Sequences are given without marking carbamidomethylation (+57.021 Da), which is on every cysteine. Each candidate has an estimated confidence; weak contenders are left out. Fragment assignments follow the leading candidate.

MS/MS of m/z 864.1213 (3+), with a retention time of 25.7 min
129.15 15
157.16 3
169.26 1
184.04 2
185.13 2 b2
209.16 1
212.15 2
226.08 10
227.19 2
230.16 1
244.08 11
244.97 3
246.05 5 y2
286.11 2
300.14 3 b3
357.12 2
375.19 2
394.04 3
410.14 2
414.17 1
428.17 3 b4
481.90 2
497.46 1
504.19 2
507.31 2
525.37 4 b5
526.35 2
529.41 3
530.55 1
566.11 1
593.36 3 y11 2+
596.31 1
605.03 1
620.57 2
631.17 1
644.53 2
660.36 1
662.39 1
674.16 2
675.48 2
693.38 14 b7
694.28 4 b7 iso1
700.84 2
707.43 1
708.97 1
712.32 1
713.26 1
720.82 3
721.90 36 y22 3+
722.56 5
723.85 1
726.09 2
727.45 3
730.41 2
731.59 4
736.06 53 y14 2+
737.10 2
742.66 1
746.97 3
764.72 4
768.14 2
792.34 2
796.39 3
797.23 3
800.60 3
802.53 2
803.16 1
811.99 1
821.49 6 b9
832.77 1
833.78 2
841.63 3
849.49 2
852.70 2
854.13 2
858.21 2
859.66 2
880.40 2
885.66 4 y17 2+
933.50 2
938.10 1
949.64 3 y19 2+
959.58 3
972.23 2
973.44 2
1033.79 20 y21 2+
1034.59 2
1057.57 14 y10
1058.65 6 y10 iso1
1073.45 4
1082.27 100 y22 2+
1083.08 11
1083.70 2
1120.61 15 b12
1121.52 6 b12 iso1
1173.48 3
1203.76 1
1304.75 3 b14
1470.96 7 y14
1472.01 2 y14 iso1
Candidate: ALDKPPAGAPSDPSTKPTKAGVEEAR (99%)
Monoisotopic mass: 2589.3398 Da
Precursor error: +0.9 ppm
Matched intensity: 62%
Bonds covered: 11 of 25
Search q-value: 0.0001
Order not shown by the fragments: A1-L2, P6-A7, G8-A9, P10-D12, P13-S14, P17-E24, A25-R26

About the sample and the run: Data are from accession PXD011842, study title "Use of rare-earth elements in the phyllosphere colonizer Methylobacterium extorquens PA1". Source organism: Methylorubrum extorquens PA1. Peptides were generated by digestion with trypsin. Spectra from Orbitrap Fusion, fragmentation method HCD. Expect fragment mass errors of up to 0.5 m/z.